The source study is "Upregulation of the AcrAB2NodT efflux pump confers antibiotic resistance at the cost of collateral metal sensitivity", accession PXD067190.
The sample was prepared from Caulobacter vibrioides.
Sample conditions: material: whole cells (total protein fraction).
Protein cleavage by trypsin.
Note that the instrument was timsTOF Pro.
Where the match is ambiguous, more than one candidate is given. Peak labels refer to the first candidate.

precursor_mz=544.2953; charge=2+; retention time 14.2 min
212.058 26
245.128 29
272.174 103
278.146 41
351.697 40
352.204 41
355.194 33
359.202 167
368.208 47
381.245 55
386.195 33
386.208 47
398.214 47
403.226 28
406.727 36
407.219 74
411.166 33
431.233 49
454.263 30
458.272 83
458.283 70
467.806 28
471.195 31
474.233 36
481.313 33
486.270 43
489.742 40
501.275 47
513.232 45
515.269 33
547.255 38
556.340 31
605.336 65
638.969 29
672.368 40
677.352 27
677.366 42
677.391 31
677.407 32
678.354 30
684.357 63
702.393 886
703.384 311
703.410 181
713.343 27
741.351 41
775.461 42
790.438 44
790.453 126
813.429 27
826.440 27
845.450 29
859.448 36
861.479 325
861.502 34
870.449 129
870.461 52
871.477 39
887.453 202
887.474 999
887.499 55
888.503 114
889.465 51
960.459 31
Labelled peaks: {"272.174": "y2 +PR", "359.202": "y3 +S", "458.272": "y4 +V", "605.336": "y5 +F", "702.393": "y6 +P", "351.697": "y6^2", "887.474": "y8 +GQ", "386.208": "b4", "813.429": "y7-NH3", "406.727": "y7-H2O^2", "407.219": "y7-NH3^2", "870.449": "y8-NH3", "245.128": "int PF"}
Peptide call: TVGQPFVSPR
Confidence: near certain
Chemical formula: C49H78N14O14
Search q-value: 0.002